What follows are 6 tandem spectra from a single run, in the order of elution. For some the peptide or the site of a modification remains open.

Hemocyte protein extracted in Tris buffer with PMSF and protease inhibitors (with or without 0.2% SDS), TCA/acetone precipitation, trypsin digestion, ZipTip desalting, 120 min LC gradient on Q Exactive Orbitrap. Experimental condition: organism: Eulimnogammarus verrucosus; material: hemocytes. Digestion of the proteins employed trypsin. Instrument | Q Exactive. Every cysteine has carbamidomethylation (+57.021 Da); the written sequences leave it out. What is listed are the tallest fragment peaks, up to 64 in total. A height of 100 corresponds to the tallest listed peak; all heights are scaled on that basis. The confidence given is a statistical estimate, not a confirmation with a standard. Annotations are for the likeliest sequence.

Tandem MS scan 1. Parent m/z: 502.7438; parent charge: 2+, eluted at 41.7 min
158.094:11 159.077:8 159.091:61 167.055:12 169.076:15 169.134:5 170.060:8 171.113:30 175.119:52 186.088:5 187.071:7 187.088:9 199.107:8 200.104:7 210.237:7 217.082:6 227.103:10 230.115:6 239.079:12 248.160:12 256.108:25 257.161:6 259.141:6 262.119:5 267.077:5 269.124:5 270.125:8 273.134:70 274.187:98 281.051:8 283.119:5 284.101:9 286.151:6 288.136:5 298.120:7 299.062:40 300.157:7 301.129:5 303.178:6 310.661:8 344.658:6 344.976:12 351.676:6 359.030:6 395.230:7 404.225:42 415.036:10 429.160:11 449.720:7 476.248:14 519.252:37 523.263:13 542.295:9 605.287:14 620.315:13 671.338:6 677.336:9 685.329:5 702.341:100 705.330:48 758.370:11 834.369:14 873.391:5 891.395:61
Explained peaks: 175.119 (y1) | 303.178 (y2) | 404.225 (y3) | 519.252 (y4) | 705.330 (y5) | 834.369 (y6) | 891.395 (y7) | 171.113 (b2) | 300.157 (b3) | 158.094 (y1-NH3) | 286.151 (y2-NH3) | 344.658 (y5-NH3++) | 873.391 (y7-H2O) | 159.091 (immonium W)
Best candidate: LGEWDTQR (confidence 99%)
Error: +0.7 ppm
Intensity explained: 35%
Residues the ladder does not order: none

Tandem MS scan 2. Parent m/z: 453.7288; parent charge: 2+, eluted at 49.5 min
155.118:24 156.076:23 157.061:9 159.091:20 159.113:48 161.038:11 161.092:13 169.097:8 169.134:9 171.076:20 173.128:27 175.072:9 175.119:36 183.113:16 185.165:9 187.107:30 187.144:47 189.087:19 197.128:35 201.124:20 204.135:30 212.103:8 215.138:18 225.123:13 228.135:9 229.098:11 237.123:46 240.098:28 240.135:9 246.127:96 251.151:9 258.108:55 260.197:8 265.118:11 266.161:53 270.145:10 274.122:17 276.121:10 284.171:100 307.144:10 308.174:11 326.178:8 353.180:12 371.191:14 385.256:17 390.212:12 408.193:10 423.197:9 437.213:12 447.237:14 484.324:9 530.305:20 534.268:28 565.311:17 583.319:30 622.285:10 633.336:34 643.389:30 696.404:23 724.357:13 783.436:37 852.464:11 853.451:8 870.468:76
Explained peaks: 204.135 (y2) | 390.212 (y3) | 447.237 (y4) | 534.268 (y5) | 633.336 (y6) | 274.122 (b2) | 187.107 (y2-NH3) | 246.127 (a2) | 159.091 (immonium W)
Best candidate: CIVSGWGK (confidence 50%) or CLVSGWGK (confidence 50%)
I/L variants: identical fragment masses.

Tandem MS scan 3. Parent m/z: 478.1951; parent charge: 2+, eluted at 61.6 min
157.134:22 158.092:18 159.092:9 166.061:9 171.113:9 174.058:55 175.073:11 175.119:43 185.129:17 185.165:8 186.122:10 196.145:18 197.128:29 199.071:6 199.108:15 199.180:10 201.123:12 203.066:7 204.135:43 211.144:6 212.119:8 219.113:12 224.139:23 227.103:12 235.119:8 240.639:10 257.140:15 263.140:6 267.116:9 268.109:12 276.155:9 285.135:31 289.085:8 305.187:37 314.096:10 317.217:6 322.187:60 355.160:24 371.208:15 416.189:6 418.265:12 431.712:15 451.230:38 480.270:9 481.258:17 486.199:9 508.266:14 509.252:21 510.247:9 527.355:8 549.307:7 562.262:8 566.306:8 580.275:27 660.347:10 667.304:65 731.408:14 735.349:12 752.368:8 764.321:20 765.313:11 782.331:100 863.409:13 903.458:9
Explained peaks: 175.119 (y1) | 322.187 (y2) | 451.230 (y3) | 580.275 (y4) | 667.304 (y5) | 782.331 (y6) | 174.058 (b1) | 289.085 (b2) | 158.092 (y1-NH3) | 562.262 (y4-H2O) | 764.321 (y6-H2O)
Best candidate: [Acetyl]-MDSEEFR (confidence 99%)
Error: +0.4 ppm
Intensity explained: 39%
Residues the ladder does not order: none

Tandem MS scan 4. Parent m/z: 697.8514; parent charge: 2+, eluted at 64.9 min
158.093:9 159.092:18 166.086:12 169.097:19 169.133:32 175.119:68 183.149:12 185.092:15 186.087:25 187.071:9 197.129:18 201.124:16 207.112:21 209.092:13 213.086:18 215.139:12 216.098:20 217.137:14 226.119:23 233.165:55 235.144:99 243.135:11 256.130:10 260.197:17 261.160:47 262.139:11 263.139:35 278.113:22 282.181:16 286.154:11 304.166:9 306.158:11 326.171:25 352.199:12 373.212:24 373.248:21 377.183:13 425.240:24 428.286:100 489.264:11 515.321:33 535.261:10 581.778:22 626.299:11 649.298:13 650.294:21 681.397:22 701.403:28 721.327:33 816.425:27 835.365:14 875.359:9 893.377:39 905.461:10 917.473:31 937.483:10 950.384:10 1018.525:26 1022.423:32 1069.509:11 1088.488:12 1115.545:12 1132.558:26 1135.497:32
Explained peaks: 260.197 (y2) | 428.286 (y4) | 917.473 (y8) | 1018.525 (y9) | 1132.558 (y10) | 263.139 (b2) | 377.183 (b3) | 1135.497 (b10) | 1115.545 (y10-NH3) | 950.384 (b8-NH3) | 235.144 (a2) | 282.181 (PAI internal) | 159.092 (immonium W)
Best candidate: VYNTSDWTPAIK (confidence 90%)
Error: +0.3 ppm
Intensity explained: 30%
Residues the ladder does not order: V1-Y2, S5-T8, P9-A10, I11-K12

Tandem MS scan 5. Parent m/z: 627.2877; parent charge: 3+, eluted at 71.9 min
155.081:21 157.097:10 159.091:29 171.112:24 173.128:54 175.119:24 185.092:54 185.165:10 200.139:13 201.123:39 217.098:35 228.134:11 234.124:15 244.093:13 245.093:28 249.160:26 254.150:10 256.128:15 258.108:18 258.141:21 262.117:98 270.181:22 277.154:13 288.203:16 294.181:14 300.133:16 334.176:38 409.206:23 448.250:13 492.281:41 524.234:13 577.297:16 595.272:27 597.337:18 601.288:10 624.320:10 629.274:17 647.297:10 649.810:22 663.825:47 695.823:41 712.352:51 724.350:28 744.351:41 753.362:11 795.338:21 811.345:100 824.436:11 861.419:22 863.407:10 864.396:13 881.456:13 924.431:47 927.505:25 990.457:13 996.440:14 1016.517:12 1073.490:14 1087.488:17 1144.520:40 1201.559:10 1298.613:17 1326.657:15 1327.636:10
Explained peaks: 175.119 (y1) | 448.250 (y4) | 577.297 (y5) | 861.419 (y7) | 990.457 (y8) | 647.297 (y11++) | 695.823 (y12++) | 744.351 (y13++) | 262.117 (b2) | 663.825 (y12-CH4SO++) | 712.352 (y13-CH4SO++) | 245.093 (b2-NH3) | 234.124 (a2) | 254.150 (PGV internal)
Best candidate: FNMPPGVM[Oxidation]EHFETATR (confidence 98%)
Error: +1.1 ppm
Intensity explained: 28%
Residues the ladder does not order: F1-N2, G6-M8, H10-F11, T13-T15

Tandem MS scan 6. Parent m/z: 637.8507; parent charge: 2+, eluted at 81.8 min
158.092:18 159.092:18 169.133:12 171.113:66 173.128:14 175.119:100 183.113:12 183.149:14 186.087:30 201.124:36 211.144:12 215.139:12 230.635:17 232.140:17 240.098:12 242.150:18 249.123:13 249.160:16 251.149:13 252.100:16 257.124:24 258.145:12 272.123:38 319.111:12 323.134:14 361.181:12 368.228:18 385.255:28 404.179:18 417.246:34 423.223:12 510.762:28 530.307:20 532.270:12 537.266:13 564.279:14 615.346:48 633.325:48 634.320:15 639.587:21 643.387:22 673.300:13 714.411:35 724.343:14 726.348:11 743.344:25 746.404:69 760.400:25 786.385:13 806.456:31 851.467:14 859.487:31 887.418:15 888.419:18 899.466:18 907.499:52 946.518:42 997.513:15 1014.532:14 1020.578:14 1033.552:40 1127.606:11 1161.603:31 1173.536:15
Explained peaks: 175.119 (y1) | 417.246 (y3) | 532.270 (y4) | 633.325 (y5) | 746.404 (y6) | 859.487 (y7) | 946.518 (y8) | 1033.552 (y9) | 1161.603 (y11) | 171.113 (b2) | 242.150 (b3) | 158.092 (y1-NH3)
Best candidate: LGASSLLTDIER (confidence 99%)
Error: -0.7 ppm
Intensity explained: 34%
Residues the ladder does not order: I10-E11